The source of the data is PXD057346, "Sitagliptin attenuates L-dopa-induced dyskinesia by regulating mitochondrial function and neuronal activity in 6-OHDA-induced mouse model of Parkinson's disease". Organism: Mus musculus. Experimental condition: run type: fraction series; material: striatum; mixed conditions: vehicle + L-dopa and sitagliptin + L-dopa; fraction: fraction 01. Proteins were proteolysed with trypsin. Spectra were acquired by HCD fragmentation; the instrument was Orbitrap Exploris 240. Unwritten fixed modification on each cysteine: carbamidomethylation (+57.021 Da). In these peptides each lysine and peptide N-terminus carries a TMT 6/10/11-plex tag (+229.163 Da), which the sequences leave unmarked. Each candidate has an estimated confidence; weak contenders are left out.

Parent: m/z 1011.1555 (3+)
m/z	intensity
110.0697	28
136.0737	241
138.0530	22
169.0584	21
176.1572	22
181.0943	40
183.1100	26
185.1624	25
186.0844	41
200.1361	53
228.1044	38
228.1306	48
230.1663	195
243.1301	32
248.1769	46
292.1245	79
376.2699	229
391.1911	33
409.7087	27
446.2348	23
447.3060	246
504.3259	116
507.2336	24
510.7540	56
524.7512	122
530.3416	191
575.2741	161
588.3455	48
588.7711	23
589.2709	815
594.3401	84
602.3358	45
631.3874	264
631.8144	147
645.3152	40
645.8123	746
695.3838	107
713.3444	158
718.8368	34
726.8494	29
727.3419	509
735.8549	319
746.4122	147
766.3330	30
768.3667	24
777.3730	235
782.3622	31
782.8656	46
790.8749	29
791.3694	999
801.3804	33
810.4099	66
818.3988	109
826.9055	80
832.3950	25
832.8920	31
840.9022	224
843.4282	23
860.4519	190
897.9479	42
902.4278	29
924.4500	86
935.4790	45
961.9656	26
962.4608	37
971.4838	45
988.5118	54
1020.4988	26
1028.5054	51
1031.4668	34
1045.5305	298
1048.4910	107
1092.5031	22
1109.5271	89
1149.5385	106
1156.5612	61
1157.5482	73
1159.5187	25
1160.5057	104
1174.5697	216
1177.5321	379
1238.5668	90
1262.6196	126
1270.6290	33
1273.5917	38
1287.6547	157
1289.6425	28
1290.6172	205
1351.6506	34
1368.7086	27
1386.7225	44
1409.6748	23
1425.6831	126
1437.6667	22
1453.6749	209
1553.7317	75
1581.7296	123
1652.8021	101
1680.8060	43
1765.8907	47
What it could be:
  SRESETEELYQVIEGQNDTM(+15.99)AK, secure
PTMs: oxidation on M20 | Formula: C121[13C]8H209N31[15N]2O48S | Error: -13.5 ppm | Intensity explained: 78% | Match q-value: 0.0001 | Stretches of unproven order: S1-E3, S4-E5, T6-E7, G15-Q16
Peak assignments: 136.0737: imm. Y, 186.0844: int(GQ), 200.1361: int(QV-CO), 228.1306: int(QV), 230.1663: whole tag, 243.1301: int(EL), 292.1245: int(YQ), 376.2699: y1, 391.1911: int(YQV), 409.7087: b5++, 447.3060: y2, 524.7512: b7++, 530.3416: y3-CH4SO, 589.2709: b8++, 594.3401: y3, 602.3358: b3, 631.3874: y4-CH4SO, 645.8123: b9++, 695.3838: y4, 727.3419: b10++, 746.4122: y5-CH4SO, 782.3622: b11-H2O++, 782.8656: b11-H2O++ M+1, 791.3694: b11++, 801.3804: b5-NH3, 810.4099: y5, 832.3950: b12-NH3++, 832.8920: b12-NH3++ M+1, 840.9022: b12++, 860.4519: y6-CH4SO, 902.4278: b6-NH3, 924.4500: y6, 961.9656: b14++, 962.4608: b14++ M+1, 988.5118: y7-CH4SO, 1020.4988: a7, 1031.4668: b7-NH3, 1045.5305: y8-CH4SO, 1048.4910: b7, 1092.5031: y8-NH3, 1109.5271: y8, 1149.5385: a8, 1159.5187: b8-H2O, 1160.5057: b8-NH3, 1174.5697: y9-CH4SO, 1177.5321: b8, 1238.5668: y9, 1262.6196: a9, 1273.5917: b9-NH3, 1287.6547: y10-CH4SO, 1290.6172: b9, 1351.6506: y10, 1386.7225: y11-CH4SO, 1425.6831: a10, 1453.6749: b10, 1553.7317: a11, 1581.7296: b11, 1652.8021: a12, 1680.8060: b12